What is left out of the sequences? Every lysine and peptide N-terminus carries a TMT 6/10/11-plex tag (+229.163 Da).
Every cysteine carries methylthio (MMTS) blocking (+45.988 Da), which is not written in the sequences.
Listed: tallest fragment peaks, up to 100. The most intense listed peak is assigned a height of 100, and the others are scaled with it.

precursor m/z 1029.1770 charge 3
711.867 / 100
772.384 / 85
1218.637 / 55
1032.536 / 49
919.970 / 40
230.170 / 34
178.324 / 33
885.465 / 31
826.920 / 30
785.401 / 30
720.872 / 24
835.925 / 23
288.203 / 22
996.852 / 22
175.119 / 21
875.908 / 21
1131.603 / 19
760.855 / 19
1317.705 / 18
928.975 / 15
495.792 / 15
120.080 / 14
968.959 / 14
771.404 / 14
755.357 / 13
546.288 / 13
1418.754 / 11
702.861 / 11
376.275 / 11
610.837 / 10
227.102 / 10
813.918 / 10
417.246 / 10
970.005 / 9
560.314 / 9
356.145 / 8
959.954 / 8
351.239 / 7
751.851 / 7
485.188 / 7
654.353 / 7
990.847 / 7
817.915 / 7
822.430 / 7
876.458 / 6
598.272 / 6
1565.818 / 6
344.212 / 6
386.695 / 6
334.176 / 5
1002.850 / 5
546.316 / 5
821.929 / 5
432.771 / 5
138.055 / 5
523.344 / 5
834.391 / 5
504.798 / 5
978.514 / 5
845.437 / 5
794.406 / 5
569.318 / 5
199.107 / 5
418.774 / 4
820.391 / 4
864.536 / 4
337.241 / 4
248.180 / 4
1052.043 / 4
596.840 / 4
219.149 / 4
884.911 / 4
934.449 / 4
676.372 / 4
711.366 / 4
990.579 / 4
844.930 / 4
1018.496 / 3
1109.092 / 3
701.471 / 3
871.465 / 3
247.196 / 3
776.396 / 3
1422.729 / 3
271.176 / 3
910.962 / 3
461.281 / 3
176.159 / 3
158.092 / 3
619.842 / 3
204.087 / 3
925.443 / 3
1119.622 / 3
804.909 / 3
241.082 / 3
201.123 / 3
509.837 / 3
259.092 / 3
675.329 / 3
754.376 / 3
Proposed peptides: {"NKYGS(ph)ETSDFTVSVFIPEEELR": "low", "NKYGSET(ph)SDFTVSVFIPEEELR": "very low", "NKYGSETS(ph)DFTVSVFIPEEELR": "very low"}
Positional isomers that this scan does not fully resolve.
Source protein: Myomesin-1 (Myom1, Q62234)
Annotated peaks under the best match:
  120.08 immonium F
  158.09 y(1)-NH3
  175.12 y(1)
  199.11 internal PE-CO
  201.12 internal TV
  227.10 internal PE
  230.17 tag ion
  241.08 internal EE-H2O
  259.09 internal EE
  271.18 y(2)-NH3
  288.20 y(2)
  334.18 internal SVF
  344.21 b(1)
  351.24 b(2)^2
  356.15 internal PEE
  386.70 y(6)^2
  417.25 y(3)
  432.77 b(3)^2
  461.28 b(4)^2
  485.19 internal PEEE
  495.79 b(5)-H3PO4^2
  546.29 y(4)
  560.31 b(6)-H3PO4^2
  598.27 internal PEEEL
  610.84 b(7)-H3PO4^2
  654.35 b(8)-H3PO4^2
  675.33 y(5)
  701.47 b(2)
  711.87 b(9)-H3PO4^2
  751.85 b(9)-H2O^2
  754.38 y(6)-H2O
  755.36 y(6)-NH3
  760.86 b(9)^2
  772.38 y(6)
  785.40 b(10)-H3PO4^2
  834.39 b(10)^2
  835.93 b(11)-H3PO4^2
  864.54 b(3)
  875.91 b(11)-H2O^2
  884.91 b(11)^2
  885.47 y(7)
  925.44 b(12)-H2O^2
  928.98 b(13)-H3PO4^2
  934.45 b(12)^2
  968.96 b(13)-H2O^2
  978.51 b(14)-H3PO4^2
  990.58 b(5)-H3PO4
  1018.50 b(14)-H2O^2
  1032.54 y(8)
  1052.04 b(15)-H3PO4^2
  1119.62 b(6)-H3PO4
  1131.60 y(9)
  1218.64 y(10)
  1317.71 y(11)
  1418.75 y(12)
  1422.73 b(9)-H3PO4
  1565.82 y(13)

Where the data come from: The sample originates from Mus musculus. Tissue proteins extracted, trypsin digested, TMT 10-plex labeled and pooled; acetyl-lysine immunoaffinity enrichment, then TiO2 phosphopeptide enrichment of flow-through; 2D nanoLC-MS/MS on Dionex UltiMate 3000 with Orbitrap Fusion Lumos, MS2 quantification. Sample details: strain: C57BL/6J; material: quadriceps muscle; extract: TiO2 phosphopeptide enrichment (acetyl-lysine flow-through); sex: male; mixed groups: young, aged, aged + Corylin, pooled reference. The peptides result from digestion with trypsin. Instrument used: Orbitrap Fusion Lumos.